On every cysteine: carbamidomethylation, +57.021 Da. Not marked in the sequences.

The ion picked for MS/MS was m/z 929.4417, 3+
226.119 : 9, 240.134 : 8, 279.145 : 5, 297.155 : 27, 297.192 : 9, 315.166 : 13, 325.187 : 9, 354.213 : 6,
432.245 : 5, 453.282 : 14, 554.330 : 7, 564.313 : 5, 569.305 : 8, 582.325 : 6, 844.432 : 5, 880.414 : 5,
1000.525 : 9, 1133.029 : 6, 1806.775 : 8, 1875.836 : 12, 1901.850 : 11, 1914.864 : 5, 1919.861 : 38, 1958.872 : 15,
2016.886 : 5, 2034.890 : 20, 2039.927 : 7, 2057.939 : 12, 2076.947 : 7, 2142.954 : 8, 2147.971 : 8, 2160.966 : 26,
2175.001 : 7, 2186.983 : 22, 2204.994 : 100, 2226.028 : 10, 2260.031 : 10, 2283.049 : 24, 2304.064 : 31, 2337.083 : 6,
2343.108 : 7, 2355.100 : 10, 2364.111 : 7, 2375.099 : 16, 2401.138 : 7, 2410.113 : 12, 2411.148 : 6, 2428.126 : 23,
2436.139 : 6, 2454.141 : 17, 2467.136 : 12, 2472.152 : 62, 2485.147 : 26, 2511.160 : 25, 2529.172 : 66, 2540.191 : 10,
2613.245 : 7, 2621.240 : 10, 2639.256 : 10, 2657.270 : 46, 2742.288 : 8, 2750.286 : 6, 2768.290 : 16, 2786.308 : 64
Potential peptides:
1) S(ph)KGPAVGIDLGTTYSCVGVFQHGKVE - 30%
2) SKGPAVGIDLGTTY(ph)SCVGVFQHGKVE - 10%
3) none of these - 60%
Localization is not certain.
Measured neutral mass: 2785.303 Da
Fragment ions under the best match:
432.245	y4
569.305	y5
844.432	y7
1000.525	y9
2355.100	b22
2540.191	b24
2639.256	b25
2337.083	b22-H2O
2621.240	b25-H2O
2786.308	precursor

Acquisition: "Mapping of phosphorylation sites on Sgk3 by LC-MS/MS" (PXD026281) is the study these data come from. Sample from Homo sapiens. Affinity- and ion-exchange-purified Sgk3 was reduced, alkylated with iodoacetamide, digested with GluC in urea/ammonium bicarbonate, and desalted on C18 stagetips. Nano-LC on a C18 column with a 60 min gradient, then data-dependent HCD on a Q Exactive HF or HF-X. Sample conditions: strain: HEK 293T cells (expression host); material: purified recombinant Sgk3 protein; extract: GluC digest. The digestion used Glu-C. Charge deconvolution was applied to those fragments whose charge was readable.